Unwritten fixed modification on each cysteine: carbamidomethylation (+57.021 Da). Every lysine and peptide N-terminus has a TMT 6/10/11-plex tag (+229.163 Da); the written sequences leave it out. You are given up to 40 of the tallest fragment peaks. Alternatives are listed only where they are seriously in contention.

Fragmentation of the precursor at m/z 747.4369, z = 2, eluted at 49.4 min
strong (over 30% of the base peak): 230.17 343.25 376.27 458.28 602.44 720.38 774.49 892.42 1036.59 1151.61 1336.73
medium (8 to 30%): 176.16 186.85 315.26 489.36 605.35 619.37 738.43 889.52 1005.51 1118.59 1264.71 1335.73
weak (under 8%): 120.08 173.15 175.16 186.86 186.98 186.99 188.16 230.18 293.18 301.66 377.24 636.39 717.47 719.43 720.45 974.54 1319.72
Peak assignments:
376.27 y1
489.36 y2
602.44 y3
717.47 y4
774.49 y5
889.52 y6
1036.59 y7
1151.61 y8
343.25 b1
458.28 b2
605.35 b3
720.38 b4
892.42 b6
1005.51 b7
1118.59 b8
315.26 a1
738.43 p-H2O 2+
120.08 F immonium
230.17 whole tag
Ranked matches:
* IDFDGDLLK - 0.99
Modifications: only the fixed ones
Molecular formula: C63[13C]8H114N12[15N]2O20
Precursor error: +3.3 ppm
Cleavages seen: 8 of 8
Taxon: Oceanidesulfovibrio marinus

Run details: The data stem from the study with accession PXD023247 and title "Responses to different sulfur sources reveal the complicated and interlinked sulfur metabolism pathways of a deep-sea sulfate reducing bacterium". Species of origin: Oceanidesulfovibrio marinus. Recorded for this sample: run type: fraction series; strain: CS1; material: cells. Protease used: trypsin. Fragmentation: HCD; instrument: Q Exactive Plus.